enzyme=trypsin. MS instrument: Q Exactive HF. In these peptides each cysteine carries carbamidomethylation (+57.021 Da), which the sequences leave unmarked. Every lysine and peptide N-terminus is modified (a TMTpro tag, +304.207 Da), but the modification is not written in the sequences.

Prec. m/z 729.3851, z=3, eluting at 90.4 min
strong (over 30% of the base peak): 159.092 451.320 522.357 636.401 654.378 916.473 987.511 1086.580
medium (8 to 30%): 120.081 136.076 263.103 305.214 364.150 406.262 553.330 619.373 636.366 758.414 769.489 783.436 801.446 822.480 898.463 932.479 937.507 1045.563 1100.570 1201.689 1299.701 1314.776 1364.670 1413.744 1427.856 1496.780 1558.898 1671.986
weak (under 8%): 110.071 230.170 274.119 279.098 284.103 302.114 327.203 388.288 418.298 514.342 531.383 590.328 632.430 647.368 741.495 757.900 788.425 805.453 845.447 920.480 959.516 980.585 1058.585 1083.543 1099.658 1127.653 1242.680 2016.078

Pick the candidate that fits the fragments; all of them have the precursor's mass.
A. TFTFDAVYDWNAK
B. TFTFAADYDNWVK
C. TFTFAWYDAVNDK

A - TFTFDAVYDWNAK. How many b and y ions does each candidate match? 14 for A, 5 for B and 5 for C.

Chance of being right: 99%
Assignments:
451.320 → y1+ +K
522.357 → y2+ +A
636.401 → y3+ +N
822.480 → y4+ +W
937.507 → y5+ +D
1100.570 → y6+ +Y
406.262 → b1+ +T
553.330 → b2+ +F
654.378 → b3+ +T
801.446 → b4+ +F
916.473 → b5+ +D
987.511 → b6+ +A
1086.580 → b7+ +V
1364.670 → b9+ +YD
619.373 → y3-NH3+
805.453 → y4-NH3+
920.480 → y5-NH3+
1083.543 → y6-NH3+
636.366 → b3-H2O+
783.436 → b4-H2O+
898.463 → b5-H2O+
959.516 → a6+
1058.585 → a7+
263.103 → internal FD
274.119 → internal DW-CO
279.098 → internal YD
302.114 → internal DW
364.150 → internal TFD
120.081 → imm. F
136.076 → imm. Y
159.092 → imm. W
305.214 → intact tag